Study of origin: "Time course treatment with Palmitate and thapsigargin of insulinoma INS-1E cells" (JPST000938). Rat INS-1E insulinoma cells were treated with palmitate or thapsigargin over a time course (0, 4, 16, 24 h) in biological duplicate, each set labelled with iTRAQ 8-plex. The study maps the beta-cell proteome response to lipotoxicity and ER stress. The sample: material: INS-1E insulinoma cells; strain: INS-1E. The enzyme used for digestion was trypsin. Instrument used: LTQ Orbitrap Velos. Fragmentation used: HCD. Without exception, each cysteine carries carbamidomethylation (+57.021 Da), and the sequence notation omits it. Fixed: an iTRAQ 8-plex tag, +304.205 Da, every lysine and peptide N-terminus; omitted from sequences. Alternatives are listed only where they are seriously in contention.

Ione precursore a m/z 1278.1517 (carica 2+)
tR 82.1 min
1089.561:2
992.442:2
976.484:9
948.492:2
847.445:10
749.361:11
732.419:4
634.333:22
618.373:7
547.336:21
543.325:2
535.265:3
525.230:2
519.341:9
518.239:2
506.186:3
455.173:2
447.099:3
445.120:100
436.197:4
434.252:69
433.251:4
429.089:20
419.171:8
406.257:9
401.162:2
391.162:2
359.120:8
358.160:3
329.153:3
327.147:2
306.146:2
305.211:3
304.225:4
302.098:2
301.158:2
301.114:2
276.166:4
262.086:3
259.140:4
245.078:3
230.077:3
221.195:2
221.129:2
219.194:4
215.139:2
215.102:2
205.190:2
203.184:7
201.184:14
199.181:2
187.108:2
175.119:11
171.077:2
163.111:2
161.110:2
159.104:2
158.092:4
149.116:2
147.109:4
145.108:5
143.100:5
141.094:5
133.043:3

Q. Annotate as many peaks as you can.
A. 175.119 = y1 | 276.166 = y2 | 436.197 = y3 | 535.265 = y4 | 634.333 = y5 | 749.361 = y6 | 992.442 = y9 | 434.252 = b1 | 547.336 = b2 | 618.373 = b3 | 732.419 = b4 | 847.445 = b5 | 976.484 = b6 | 1089.561 = b7 | 158.092 = y1-17 | 259.140 = y2-17 | 419.171 = y3-17 | 518.239 = y4-17 | 406.257 = a1 | 519.341 = a2 | 948.492 = a6 | 187.108 = int. DV-28 | 215.102 = int. DV | 215.139 = int. LT | 230.077 = int. ND | 245.078 = int. DE | 262.086 = int. CT | 301.114 = int. AND | 302.098 = int. ADD | 306.146 = int. TFG | 358.160 = int. DEL | 359.120 = int. NDE | 391.162 = int. FGAD | 401.162 = int. ADDV | 133.043 = immonium C(cam) | 305.211 = tag ion

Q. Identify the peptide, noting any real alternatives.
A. ELANDELILTFGADDVVCTR
How sure: 99%

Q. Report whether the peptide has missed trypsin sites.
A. Zero missed sites.

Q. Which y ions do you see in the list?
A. y1, y2, y3, y4, y5, y6 and y9.

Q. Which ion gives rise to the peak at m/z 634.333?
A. Identity of m/z 634.333: y5 - the last 5 residues (VVCTR), charge 1+.